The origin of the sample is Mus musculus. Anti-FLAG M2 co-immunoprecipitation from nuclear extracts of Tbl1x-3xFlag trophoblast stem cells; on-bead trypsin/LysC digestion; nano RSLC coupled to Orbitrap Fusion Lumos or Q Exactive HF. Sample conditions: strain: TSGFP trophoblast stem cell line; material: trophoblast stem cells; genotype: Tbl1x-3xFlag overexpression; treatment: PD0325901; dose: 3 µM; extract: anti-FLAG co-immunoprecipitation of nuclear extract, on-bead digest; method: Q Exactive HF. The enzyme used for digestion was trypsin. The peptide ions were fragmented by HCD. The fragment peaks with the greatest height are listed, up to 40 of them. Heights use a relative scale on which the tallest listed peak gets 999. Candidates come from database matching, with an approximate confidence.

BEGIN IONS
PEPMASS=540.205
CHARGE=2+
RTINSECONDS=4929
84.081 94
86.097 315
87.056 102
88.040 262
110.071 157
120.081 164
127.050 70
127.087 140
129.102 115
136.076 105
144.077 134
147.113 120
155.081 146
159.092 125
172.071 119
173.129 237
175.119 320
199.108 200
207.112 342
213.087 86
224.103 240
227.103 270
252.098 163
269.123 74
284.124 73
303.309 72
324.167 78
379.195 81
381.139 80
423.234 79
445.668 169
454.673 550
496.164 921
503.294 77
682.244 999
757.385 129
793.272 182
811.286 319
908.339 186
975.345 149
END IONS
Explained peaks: {"y(1) +R": 175.119, "y(4) +GC[+45.9877]D": 496.164, "y(5) +W": 682.244, "y(6) +E": 811.286, "y(7) +P": 908.339, "y(7) 2+": 454.673, "b(2) +NG": 172.071, "b(3) +P": 269.123, "y(6)-H2O": 793.272, "y(7)-H2O 2+": 445.668, "b(3)-NH3": 252.098, "b(4)-NH3": 381.139, "a(1)": 87.056, "a(2)": 144.077, "int(GP-CO)": 127.087, "int(GP)": 155.081, "int(PE-CO)": 199.108, "int(PE)": 227.103, "int(GPE)": 284.124, "imm. D": 88.040, "imm. W": 159.092}
Possible sequences:
* NGPEWGC[+45.9877]DR | 0.99
Mods: methylthio (MMTS) blocking on C7
Explained intensity: 67%
Cleavages seen: 5 of 8
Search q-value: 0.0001
From protein: Probable helicase senataxin (Setx, A2AKX3)
Precursor neutral mass: 1078.395 Da
Order not fixed by the main ion series: N1-G2, G6-D8